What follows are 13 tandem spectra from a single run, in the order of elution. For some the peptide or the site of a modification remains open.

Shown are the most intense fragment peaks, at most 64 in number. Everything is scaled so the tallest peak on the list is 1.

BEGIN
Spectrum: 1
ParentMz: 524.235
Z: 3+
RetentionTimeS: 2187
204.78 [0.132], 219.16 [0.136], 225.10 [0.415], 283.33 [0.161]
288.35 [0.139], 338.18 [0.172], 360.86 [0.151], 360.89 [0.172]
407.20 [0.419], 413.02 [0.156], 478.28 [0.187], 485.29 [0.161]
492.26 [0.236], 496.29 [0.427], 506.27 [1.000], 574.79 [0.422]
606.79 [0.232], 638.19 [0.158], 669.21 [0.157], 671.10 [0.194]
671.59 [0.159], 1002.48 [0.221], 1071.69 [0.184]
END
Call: unidentified

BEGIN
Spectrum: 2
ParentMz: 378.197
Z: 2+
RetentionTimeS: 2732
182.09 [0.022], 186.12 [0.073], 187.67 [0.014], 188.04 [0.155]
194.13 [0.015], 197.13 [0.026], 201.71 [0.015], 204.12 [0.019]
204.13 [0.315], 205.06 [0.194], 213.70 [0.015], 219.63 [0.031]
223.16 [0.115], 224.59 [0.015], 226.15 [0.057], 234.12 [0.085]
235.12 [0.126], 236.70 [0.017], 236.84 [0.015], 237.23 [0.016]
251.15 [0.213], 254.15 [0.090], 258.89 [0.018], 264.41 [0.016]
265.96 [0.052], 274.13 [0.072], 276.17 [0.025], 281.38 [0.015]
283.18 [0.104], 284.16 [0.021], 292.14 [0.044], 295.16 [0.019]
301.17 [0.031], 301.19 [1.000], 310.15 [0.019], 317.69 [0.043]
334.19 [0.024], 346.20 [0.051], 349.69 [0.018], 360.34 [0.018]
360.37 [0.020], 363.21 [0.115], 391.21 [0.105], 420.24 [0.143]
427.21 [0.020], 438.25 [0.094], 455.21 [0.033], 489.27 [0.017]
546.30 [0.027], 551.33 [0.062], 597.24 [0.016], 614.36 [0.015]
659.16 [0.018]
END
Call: not identified

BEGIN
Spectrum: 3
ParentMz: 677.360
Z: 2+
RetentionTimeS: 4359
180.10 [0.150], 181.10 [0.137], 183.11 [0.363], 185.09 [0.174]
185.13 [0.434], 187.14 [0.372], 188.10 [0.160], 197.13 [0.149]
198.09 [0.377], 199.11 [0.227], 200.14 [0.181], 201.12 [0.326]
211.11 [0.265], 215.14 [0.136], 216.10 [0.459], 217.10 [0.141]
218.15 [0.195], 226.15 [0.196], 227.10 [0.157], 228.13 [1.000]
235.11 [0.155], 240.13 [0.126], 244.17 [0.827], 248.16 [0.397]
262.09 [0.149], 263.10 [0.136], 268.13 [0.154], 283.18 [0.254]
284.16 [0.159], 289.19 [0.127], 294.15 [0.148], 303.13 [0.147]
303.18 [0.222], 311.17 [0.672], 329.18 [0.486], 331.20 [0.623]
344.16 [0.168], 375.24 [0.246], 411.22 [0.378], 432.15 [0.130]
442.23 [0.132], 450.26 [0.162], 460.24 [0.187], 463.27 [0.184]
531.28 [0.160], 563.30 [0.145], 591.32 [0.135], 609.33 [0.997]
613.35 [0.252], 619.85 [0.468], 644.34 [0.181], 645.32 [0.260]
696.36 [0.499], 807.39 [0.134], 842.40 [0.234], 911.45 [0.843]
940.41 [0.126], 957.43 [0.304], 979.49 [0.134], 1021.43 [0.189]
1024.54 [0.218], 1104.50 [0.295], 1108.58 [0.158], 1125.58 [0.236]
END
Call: INTISQSPTYTK via the M+1 peak
Confidence in the match: 90%
Fragment annotation:
  248.16 y2
  411.22 y3
  609.33 y5
  696.36 y6
  911.45 y8
  1024.54 y9
  1125.58 y10
  228.13 b2
  329.18 b3
  591.32 y5-H2O
  807.39 y7-NH3
  211.11 b2-NH3
  311.17 b3-H2O
  200.14 a2
  303.13 int SQS
Apparently also in the isolation window: AIFDNM(ox)NAESPK, charge 2, m/z 676.81; its peaks: b2 185.13, y2 244.17, y3 331.20, y4 460.24, y5 531.28, y6 645.32, y9 1021.43

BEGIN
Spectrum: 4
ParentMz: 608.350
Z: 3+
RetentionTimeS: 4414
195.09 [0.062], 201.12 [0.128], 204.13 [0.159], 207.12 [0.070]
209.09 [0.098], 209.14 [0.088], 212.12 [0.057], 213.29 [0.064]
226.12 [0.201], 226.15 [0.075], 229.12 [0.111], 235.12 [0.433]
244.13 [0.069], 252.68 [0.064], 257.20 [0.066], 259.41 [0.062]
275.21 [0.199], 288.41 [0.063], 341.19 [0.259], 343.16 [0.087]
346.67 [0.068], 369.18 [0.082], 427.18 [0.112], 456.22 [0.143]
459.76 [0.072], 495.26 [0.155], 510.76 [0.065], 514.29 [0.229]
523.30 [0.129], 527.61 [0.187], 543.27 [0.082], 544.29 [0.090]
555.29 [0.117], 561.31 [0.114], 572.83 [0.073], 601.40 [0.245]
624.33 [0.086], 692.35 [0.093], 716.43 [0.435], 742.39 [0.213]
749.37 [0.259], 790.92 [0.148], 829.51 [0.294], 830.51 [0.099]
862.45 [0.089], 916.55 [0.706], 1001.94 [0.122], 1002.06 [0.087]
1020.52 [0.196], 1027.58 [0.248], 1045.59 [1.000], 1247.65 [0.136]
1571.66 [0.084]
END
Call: none found
A peptide near this m/z would explain some peaks: DKPHVNIGTIGHVDHGK, charge 3, m/z 608.65; its peaks: y2 204.13, b2 244.13, y3 341.19, y4 456.22, y5 555.29, y6 692.35, y7 749.37, y8 862.45, y10 1020.52, y12 1247.65

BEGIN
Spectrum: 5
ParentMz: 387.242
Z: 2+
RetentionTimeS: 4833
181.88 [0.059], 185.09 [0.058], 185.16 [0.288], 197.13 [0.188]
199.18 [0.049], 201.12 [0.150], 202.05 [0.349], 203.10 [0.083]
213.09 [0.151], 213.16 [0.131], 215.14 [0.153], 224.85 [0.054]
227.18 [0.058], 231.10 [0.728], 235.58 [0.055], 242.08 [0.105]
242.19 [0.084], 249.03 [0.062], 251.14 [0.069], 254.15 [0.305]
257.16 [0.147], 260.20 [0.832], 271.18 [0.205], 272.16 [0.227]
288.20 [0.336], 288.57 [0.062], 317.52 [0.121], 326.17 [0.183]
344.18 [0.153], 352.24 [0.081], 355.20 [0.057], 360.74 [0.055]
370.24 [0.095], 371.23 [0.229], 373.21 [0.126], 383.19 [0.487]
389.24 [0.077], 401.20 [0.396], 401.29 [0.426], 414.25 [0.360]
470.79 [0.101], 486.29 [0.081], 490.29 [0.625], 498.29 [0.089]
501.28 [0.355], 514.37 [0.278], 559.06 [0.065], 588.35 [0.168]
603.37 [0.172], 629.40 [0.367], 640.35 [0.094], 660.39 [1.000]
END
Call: LGITEIK
Confidence in the match: 90%
Fragment annotation:
  260.20 y2
  389.24 y3
  490.29 y4
  603.37 y5
  660.39 y6
  242.19 y2-H2O
  371.23 y3-H2O
  254.15 int GIT-H2O
  272.16 int GIT
  326.17 int ITE-H2O
  344.18 int ITE
  401.20 int GITE

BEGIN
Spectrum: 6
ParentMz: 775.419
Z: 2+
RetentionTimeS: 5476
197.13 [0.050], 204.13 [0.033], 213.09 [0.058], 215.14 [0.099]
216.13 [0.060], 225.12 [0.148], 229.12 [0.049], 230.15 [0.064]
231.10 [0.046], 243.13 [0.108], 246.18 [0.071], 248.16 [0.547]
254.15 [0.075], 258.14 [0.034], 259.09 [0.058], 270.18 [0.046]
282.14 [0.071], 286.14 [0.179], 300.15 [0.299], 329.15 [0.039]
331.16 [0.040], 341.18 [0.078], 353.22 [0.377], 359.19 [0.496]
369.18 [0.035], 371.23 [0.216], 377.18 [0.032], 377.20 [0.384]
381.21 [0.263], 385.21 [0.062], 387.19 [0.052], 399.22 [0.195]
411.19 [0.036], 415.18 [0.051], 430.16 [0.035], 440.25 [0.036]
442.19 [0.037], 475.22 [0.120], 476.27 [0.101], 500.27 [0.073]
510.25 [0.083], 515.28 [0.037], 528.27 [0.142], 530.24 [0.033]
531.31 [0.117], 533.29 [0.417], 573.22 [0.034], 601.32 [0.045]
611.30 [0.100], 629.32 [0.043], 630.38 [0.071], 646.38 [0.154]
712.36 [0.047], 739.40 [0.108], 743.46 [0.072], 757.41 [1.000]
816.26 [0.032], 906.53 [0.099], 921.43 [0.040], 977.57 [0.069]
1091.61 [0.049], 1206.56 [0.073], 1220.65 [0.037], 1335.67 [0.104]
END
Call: not identified

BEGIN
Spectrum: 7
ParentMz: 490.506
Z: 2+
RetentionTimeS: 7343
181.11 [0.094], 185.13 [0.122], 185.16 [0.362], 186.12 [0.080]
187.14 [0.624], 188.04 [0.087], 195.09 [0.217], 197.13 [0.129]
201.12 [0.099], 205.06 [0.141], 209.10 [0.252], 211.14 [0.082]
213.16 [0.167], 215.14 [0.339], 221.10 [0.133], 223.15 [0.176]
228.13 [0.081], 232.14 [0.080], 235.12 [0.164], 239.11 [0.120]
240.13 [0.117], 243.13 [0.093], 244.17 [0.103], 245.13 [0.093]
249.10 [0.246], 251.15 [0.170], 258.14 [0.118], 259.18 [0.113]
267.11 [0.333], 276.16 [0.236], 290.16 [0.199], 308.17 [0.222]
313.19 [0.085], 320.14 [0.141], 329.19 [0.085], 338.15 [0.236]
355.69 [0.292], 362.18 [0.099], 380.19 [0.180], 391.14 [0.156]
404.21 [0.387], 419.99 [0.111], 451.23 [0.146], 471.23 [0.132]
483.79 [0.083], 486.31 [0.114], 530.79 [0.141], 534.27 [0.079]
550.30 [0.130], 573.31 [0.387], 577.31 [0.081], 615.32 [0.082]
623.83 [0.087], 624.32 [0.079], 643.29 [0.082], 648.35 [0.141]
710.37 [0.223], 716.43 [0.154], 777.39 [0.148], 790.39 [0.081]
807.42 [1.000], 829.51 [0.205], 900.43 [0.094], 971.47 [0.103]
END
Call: unassigned

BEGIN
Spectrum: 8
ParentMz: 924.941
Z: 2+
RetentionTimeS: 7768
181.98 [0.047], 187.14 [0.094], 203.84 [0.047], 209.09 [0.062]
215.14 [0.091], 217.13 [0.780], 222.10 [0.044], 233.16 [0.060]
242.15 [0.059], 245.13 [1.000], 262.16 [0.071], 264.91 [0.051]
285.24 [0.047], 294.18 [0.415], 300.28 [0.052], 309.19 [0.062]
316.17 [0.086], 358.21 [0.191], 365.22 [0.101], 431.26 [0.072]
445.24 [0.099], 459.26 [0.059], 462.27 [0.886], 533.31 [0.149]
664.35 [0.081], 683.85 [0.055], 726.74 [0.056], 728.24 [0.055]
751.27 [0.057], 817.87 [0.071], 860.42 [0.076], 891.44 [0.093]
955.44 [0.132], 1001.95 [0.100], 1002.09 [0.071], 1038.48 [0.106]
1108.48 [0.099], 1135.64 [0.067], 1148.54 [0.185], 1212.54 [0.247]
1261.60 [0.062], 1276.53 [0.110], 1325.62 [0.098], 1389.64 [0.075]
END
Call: none found
A peptide near this m/z would explain some peaks: LTPFISSM(ox)GSM(ox)MAPAFK, charge 2, m/z 924.44; its peaks: b2 215.14, y2 294.18, y3 365.22, b4 459.26, y4 462.27, y5 533.31, y6 664.35, y9 955.44, y12 1276.53

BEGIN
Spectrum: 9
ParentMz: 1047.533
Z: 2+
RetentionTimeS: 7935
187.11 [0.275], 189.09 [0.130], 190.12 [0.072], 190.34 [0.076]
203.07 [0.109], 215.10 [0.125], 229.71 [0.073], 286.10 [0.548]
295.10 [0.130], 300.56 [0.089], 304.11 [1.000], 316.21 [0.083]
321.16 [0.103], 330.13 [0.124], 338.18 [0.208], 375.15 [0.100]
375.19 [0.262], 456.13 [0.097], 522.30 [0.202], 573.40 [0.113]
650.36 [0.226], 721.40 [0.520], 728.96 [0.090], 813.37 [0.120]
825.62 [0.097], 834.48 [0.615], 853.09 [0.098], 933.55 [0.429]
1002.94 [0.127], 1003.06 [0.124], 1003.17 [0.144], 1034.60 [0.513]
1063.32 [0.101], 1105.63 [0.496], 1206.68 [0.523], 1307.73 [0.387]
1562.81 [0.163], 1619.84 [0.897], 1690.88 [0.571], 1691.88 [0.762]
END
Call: unidentified

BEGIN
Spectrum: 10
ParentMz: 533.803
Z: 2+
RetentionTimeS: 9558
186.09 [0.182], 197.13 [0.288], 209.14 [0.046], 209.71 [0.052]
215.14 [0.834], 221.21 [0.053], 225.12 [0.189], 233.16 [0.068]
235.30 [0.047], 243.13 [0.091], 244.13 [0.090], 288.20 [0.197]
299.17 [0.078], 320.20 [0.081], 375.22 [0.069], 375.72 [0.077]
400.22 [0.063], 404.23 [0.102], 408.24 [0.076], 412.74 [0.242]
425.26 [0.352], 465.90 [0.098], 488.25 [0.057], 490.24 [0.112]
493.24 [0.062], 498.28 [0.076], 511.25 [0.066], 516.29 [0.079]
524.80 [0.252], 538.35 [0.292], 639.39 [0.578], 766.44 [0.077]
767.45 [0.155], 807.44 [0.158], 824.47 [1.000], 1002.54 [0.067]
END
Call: none found

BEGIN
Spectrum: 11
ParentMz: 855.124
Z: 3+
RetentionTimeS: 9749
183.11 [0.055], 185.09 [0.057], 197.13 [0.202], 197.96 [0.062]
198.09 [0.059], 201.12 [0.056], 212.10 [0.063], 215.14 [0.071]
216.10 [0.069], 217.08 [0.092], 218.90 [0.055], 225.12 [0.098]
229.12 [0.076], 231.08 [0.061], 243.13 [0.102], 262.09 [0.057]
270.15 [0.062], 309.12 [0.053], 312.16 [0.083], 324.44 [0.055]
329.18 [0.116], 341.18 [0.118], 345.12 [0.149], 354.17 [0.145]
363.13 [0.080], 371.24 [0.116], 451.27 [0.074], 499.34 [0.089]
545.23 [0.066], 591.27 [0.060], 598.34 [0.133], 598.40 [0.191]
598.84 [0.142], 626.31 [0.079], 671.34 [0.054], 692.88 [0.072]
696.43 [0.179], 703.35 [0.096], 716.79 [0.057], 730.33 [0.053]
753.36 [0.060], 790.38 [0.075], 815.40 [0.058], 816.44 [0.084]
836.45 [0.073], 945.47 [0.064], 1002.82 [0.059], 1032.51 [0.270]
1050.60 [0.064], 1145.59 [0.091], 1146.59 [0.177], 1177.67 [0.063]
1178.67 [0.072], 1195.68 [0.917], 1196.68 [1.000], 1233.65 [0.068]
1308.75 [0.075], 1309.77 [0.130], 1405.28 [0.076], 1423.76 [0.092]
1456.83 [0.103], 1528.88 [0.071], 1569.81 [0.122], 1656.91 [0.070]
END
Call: unassigned
A peptide near this m/z would explain some peaks: GGM(ox)TVSLSGVEAFLPGSQIDVKPVR, charge 3, m/z 854.12; its peaks: b3 262.09, b4 363.13, y3 371.24, y4 499.34, y5 598.40, y11 1195.68

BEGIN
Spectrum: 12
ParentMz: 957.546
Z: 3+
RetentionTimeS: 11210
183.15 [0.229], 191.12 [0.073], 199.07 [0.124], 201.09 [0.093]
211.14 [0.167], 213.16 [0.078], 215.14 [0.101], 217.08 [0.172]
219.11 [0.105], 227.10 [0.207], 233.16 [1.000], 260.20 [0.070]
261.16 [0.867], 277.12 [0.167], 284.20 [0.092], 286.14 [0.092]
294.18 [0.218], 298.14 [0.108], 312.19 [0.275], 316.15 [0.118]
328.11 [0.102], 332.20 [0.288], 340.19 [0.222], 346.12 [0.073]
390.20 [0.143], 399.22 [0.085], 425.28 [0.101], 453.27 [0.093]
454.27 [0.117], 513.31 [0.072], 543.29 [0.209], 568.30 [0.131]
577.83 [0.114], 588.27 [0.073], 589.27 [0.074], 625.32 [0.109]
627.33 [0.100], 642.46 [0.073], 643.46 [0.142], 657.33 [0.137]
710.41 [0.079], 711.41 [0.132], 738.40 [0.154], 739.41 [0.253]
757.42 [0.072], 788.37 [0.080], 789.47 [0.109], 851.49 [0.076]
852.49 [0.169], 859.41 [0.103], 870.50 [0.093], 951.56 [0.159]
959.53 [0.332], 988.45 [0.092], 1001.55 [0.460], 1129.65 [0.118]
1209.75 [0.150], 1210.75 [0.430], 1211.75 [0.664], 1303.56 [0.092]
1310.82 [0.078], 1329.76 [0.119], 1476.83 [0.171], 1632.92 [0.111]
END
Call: unidentified

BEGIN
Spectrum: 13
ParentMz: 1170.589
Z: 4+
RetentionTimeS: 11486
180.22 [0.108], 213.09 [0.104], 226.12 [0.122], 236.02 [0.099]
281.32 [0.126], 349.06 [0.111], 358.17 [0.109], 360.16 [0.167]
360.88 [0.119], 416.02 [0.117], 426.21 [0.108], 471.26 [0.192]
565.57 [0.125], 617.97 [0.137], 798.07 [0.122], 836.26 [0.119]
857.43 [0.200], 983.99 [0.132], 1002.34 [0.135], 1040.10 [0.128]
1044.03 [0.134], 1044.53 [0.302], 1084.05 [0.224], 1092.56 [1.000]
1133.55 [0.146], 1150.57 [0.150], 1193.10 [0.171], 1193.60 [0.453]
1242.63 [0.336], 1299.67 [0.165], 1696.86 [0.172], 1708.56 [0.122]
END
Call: unassigned

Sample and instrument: Sample origin: Chlorobaculum tepidum TLS. Recorded for this sample: material: whole cell lysate; time: 20 hours post incubation. Enzyme: trypsin. Method used for fragmentation: HCD.